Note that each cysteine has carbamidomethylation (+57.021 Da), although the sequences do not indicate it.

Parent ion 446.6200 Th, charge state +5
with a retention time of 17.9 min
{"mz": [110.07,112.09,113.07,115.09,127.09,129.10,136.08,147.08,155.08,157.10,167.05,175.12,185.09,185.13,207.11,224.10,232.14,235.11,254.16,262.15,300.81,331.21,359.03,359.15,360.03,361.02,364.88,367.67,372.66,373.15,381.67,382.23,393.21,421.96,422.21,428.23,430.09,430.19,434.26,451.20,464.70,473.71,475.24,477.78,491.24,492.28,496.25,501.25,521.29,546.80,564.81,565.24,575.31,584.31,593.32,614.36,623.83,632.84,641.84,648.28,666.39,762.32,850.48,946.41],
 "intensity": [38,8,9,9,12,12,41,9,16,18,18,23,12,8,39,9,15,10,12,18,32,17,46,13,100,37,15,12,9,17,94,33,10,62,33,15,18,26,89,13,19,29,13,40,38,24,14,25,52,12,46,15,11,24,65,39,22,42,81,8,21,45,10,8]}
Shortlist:
* GTHHSQNPSPGSSSPRPSVVGR picked at isotope +1: 90%
Modified residues: none; Formula: C91H146N34O32; Theoretical neutral mass: 2227.0842 Da; Intensity explained: 55%; Backbone bonds with an ion: 13 of 21; Species: Homo sapiens; Neutral mass: 2228.064 Da (M+1 peak)
Marked peaks: 110.07 immonium H; 112.09 immonium R-NH3; 127.09 internal PG-CO; 129.10 internal VG-CO; 155.08 internal PG; 157.10 internal VG; 175.12 y1; 185.09 internal PS; 232.14 y2; 254.16 internal PR; 331.21 y3; 359.15 internal SSSP; 372.66 b7-H2O++; 373.15 b7-NH3++; 381.67 b7++; 428.23 y13+++; 430.19 b8++; 434.26 y8++; 464.70 b9-H2O++; 473.71 b9++; 477.78 y9++; 521.29 y10++; 564.81 y11++; 584.31 y12-H2O++; 593.32 y12++; 614.36 y6; 632.84 y13-H2O++; 641.84 y13++; 648.28 b6; 762.32 b7; 850.48 y8-NH3; 946.41 b9

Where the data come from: Source species: Homo sapiens. Digestion was done with trypsin. The spectra were recorded with HCD fragmentation.